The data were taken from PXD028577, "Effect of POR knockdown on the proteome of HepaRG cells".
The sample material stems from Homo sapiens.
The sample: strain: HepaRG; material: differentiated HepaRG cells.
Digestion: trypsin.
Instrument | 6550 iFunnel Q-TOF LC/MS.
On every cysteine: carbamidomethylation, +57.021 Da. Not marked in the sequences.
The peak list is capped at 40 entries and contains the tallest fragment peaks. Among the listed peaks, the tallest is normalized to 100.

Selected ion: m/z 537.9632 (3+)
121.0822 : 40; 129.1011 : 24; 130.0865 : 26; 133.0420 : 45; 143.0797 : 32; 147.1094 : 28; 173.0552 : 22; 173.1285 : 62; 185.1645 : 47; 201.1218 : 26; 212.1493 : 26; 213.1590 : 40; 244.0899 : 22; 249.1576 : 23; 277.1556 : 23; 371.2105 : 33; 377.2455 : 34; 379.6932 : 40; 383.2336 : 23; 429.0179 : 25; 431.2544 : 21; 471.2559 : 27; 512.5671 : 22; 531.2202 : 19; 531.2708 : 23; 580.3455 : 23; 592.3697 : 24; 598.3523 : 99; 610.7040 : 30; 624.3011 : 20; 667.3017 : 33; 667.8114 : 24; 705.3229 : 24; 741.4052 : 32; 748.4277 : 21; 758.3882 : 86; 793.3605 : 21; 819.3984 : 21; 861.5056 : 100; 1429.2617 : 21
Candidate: TVGAALDILCPSGPIK, 0.90
Elemental formula: C71H122N18O22S | Precursor mass error: -1.5 ppm | Protein: Beta-galactosidase (GLB1, P16278) | Species: Homo sapiens | Precursor neutral mass: 1610.868 Da | Order not shown by the fragments: T1-V2, G3-I8, P11-I15
Explained peaks: 129.1011 y1-H2O, 130.0865 y1-NH3, 133.0420 imm(C(cam)), 147.1094 y1, 173.1285 a2, 201.1218 b2, 379.6932 y7++, 471.2559 y14+++, 580.3455 y6-H2O, 598.3523 y6, 741.4052 b8, 758.3882 y7